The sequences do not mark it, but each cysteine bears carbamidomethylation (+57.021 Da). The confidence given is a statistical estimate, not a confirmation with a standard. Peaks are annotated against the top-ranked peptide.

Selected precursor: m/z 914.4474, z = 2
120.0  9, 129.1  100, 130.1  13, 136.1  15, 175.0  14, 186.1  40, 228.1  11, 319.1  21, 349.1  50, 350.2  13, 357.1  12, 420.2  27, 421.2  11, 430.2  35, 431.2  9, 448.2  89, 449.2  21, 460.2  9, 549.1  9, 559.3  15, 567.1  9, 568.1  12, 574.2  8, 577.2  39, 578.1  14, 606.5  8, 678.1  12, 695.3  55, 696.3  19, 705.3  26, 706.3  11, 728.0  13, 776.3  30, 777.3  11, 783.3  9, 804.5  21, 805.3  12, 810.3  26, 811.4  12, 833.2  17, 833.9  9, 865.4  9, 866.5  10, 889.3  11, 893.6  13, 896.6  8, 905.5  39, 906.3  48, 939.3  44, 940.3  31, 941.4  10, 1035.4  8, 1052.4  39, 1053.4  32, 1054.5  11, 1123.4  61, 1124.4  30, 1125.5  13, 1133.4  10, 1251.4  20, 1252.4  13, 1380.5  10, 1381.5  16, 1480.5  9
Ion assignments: {"b4+": 448.2, "y10+": 1123.4, "y6+": 695.3, "b3+": 349.1, "p-NH3++": 906.3, "y8+": 939.3, "y9+": 1052.4, "p-H2O++": 905.5, "b5+": 577.2, "b4-H2O+": 430.2, "y9+ M+1": 1053.4, "y8+ M+1": 940.3, "y10+ M+1": 1124.4, "b7+": 776.3, "y4+": 420.2, "b6+": 705.3, "y7+": 810.3, "b4+ M+1": 449.2, "y3+": 319.1, "y14++": 804.5, "y11+": 1251.4, "y6+ M+1": 696.3, "y1+": 175.0, "b5+ M+1": 578.1, "y11+ M+1": 1252.4, "b3+ M+1": 350.2, "y7+ M+1": 811.4, "b8+": 889.3, "b6+ M+1": 706.3, "b7+ M+1": 777.3, "b10+": 1133.4, "y12+": 1380.5, "y5+": 567.1, "imm. F": 120.0, "y9-NH3+": 1035.4}
Putative IDs:
1. YGKVEQALEDQFTSGR, near certain, 99%
Molecular formula: C79H122N22O28
Precursor error: +0.2 ppm
Backbone bonds with an ion: 13 of 15
Source protein: Small ribosomal subunit protein eS8 (RpS8, Q8MLY8)
Residues: 157-172
Protein's organism: Drosophila melanogaster
Order not shown by the fragments: Y1-G2, S14-G15

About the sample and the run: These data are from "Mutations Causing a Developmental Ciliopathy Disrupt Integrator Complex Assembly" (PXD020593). The study's record names Drosophila melanogaster and Homo sapiens. Cleavage enzyme: trypsin. MS instrument: Orbitrap Fusion. Fragment tolerance: 0.5 m/z.